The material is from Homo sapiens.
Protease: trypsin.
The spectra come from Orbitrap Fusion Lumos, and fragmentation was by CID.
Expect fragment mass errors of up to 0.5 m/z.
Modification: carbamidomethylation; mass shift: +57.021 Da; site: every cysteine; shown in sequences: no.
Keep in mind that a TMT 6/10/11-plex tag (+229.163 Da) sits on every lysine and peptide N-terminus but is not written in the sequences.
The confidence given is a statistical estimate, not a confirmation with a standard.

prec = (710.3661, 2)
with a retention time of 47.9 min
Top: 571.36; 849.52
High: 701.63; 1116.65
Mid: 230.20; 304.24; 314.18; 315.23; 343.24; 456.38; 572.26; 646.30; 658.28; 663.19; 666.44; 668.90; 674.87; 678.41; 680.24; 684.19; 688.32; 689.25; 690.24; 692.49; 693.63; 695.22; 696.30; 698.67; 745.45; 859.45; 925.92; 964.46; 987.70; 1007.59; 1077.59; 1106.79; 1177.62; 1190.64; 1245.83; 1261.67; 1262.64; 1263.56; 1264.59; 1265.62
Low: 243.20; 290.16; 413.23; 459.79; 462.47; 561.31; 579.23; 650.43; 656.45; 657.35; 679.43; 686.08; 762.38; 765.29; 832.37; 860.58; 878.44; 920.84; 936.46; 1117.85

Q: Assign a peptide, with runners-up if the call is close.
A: LLDSSNQEER
Est. probability: 99%

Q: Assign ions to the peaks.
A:
849.52 y7
571.36 b3
701.63 p-H2O++
1116.65 b8
1077.59 y9
1245.83 b9
964.46 y8
343.24 b1
304.24 y2
456.38 b2
987.70 b7
658.28 b4 or y5-NH3
859.45 b6
572.26 b3 iso1
561.31 y4
1117.85 b8 iso1
762.38 y6
657.35 y5-H2O
860.58 b6 iso1
832.37 y7-NH3

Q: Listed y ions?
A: y2, y4, y6, y7, y8 and y9.

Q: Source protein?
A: Inter-alpha-trypsin inhibitor heavy chain H4 (ITIH4, Q14624), residues 362 to 371.

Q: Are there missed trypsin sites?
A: Missed sites: 0.